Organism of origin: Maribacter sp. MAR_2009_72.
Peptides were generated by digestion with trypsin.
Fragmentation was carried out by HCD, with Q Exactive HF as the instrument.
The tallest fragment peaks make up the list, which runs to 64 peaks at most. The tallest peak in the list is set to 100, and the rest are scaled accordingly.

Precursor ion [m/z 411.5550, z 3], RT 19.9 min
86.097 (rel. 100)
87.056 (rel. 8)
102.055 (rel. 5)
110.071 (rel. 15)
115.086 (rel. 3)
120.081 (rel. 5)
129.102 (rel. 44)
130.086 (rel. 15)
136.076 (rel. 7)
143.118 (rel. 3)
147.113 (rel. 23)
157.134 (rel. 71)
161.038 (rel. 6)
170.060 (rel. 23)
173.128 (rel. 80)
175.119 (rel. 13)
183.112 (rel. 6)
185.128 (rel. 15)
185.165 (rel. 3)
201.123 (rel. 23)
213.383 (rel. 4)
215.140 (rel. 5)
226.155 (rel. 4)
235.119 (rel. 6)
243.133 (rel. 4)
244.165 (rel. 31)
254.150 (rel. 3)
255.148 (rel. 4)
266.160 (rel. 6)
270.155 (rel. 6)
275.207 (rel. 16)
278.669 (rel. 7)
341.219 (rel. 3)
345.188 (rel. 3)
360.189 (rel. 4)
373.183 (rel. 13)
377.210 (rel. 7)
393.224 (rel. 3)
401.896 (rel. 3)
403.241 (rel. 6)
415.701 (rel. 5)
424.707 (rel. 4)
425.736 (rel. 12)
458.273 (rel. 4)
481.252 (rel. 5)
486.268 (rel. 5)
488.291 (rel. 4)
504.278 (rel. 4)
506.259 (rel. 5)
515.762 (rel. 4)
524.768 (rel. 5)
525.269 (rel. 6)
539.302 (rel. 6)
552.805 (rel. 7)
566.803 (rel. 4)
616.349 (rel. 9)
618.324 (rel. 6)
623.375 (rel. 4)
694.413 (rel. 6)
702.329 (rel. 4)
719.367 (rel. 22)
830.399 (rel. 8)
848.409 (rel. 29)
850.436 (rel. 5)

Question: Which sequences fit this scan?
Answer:
1. ALSLETNNDKK: 99%

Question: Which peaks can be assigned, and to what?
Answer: Imm-L/I at 86.10 | Imm-N at 87.06 | Imm-E at 102.06 | y(1)-H2O at 129.10 | y(1)-NH3 at 130.09 | y(1) at 147.11 | a(2) at 157.13 | int LS-CO at 173.13 | int LS-H2O at 183.11 | b(2) at 185.13 | int LS at 201.12 | int LE-CO at 215.14 | int LE at 243.13 | a(3) at 244.17 | b(3)-H2O at 254.15 | y(2) at 275.21 | y(6) 2+ at 360.19 | y(7)-H2O 2+ at 415.70 | y(7) 2+ at 424.71 | y(8) 2+ at 481.25 | y(4)-H2O at 486.27 | y(4) at 504.28 | y(9)-H2O 2+ at 515.76 | y(9) 2+ at 524.77 | y(9) 2+ M+1 at 525.27 | y(5) at 618.32 | y(6) at 719.37 | y(7)-H2O at 830.40 | y(7) at 848.41